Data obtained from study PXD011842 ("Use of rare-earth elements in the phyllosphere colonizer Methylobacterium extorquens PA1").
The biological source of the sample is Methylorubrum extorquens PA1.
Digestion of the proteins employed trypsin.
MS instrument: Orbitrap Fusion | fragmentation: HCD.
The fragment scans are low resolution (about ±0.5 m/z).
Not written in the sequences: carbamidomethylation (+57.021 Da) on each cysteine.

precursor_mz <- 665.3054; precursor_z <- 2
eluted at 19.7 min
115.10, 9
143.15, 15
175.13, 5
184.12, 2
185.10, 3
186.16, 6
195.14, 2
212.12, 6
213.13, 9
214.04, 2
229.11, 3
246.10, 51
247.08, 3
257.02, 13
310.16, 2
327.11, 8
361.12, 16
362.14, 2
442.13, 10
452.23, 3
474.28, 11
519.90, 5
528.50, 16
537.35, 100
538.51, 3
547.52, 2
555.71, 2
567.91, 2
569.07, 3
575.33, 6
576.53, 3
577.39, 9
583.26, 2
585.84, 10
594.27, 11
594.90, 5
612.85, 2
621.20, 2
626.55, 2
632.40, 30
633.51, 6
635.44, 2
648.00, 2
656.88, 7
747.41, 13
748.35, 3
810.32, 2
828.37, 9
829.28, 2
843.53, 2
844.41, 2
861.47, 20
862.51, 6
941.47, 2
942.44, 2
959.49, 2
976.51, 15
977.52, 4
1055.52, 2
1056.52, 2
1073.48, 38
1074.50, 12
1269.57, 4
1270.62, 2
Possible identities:
1. AANPDNDGTIDAR (high)
Mods: none
Calculated mass: 1328.5957 Da
Precursor error: +0.4 ppm
Backbone bonds with an ion: 11 of 12
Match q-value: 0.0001
Protein match: Calcium-binding protein (BK022_10105, A0A1S1P9W6)
Taxon: Methylorubrum extorquens
Precursor neutral mass: 1328.596 Da
Stretches of unproven order: none
Explained peaks:
a2 115.10
b2 143.15
y1 175.13
y2 246.10
b3 257.02
y3 361.12
y3 iso1 362.14
b5-NH3 452.23
y4 474.28
y10-H2O(2+) 528.50
y10(2+) 537.35
y5 575.33
b6 583.26
y11(2+) 594.27
y6 632.40
y6 iso1 633.51
y7 747.41
y7 iso1 748.35
a9 828.37
y8-NH3 844.41
y8 861.47
y8 iso1 862.51
a10 941.47
y9 976.51
y9 iso1 977.52
y10-H2O 1055.52
y10 1073.48
y10 iso1 1074.50